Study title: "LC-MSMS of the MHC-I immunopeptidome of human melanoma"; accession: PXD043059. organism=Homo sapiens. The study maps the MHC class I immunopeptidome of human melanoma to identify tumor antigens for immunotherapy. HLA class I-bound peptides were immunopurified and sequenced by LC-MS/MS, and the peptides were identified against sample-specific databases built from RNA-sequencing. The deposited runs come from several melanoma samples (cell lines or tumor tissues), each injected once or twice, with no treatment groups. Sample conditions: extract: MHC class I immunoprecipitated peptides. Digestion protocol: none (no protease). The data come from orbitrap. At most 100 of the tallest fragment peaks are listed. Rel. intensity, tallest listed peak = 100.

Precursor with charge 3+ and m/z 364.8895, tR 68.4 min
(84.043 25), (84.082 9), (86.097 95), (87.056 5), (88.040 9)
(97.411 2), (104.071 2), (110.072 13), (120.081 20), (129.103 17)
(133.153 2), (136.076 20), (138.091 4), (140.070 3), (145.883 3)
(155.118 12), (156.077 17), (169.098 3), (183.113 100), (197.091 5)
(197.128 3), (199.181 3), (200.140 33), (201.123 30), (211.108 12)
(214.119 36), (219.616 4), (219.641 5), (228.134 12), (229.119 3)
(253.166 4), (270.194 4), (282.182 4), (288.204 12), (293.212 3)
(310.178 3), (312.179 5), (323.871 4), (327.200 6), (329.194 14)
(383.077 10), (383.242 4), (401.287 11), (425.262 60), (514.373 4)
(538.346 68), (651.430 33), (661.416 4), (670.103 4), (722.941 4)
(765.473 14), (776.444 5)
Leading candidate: EVVNLLLRH
ID confidence: confident, 99%
Other contenders: none
PTMs: none; Monoisotopic mass: 1091.6451 Da; Precursor mass error: +1.4 ppm; Neutral mass: 1091.647 Da
Peak annotations: 86.097: Imm-L/I, 538.346: y4, 425.262: y3, 214.119: internal-VN, 651.430: y5, 200.140: internal-NL-CO, 201.123: a2, 84.043: Imm-E-H2O, 156.077: y1, 765.473: y6, 110.072: Imm-H, 228.134: internal-NL, 211.108: b2-H2O, 312.179: y2, 87.056: Imm-N, 270.194: internal-LR, 383.242: y6^2, 229.119: b2, 310.178: b3-H2O